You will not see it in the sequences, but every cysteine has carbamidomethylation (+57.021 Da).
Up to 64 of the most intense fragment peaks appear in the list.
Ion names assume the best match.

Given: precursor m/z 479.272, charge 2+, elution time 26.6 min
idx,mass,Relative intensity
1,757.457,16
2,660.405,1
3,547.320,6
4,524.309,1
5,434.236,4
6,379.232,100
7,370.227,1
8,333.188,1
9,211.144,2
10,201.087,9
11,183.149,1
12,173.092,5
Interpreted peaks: 333.188 -> y3, 434.236 -> y4, 547.320 -> y5, 660.405 -> y6, 757.457 -> y7, 379.232 -> y7²⁺, 201.087 -> b2, 524.309 -> b5, 370.227 -> y7-H2O²⁺, 173.092 -> a2, 183.149 -> int(PL-CO), 211.144 -> int(PL)
Proposed sequence: AEPLLTASR
ID confidence: firm, 99%
Next best: none
Modifications: none
Monoisotopic mass: 956.5291 Da
Backbone bonds with an ion: 5 of 8
Precursor neutral mass: 956.529 Da
Order taken from the database: A1-E2, A7-R9

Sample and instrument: Conditions of this sample: run type: standard. Which fragmentation method? HCD. No biological sample was used; the peptides were synthesised.